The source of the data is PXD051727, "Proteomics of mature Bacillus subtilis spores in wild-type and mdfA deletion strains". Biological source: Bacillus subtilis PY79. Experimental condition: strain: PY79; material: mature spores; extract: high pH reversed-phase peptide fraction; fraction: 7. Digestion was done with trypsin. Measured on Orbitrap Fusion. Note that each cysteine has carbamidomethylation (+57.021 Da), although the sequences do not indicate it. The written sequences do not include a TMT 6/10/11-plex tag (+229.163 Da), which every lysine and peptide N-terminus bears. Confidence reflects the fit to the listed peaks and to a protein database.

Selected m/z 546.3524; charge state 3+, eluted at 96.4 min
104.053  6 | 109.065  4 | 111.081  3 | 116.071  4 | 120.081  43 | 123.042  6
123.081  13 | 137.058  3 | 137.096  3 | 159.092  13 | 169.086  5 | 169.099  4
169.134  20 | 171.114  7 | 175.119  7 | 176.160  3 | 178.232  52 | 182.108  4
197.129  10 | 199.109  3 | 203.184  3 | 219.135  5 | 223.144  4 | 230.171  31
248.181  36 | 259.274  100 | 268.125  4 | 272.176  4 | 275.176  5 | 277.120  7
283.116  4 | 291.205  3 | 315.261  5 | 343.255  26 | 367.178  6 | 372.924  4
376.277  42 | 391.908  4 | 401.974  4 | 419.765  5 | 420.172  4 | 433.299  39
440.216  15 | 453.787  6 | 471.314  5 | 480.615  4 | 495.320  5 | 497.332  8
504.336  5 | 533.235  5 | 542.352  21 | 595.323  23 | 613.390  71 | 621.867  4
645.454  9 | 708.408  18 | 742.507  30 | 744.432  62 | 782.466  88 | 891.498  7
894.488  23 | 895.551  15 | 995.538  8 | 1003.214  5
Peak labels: [(376.277, "y1 +K"), (433.299, "y2 +G"), (645.454, "y4 +VL"), (742.507, "y5 +P"), (343.255, "b1 +I"), (497.332, "b3 +PG"), (782.466, "b6 +LGD"), (895.551, "b7 +I"), (315.261, "a1"), (440.216, "internal PGLGD"), (230.171, "tag ion")]
Likeliest peptide: IPGLGDIPVLGK
Confidence: confident
Other contenders: none found
Mods: only the fixed ones | Chemical formula: C71[13C]8H135N15[15N]2O19 | Monoisotopic mass: 1636.0329 Da | Error: +1.5 ppm | Intensity explained: 31% | Bond coverage: 7 of 11 | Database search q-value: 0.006 | Organism: Bacillus subtilis | Precursor neutral mass: 1636.035 Da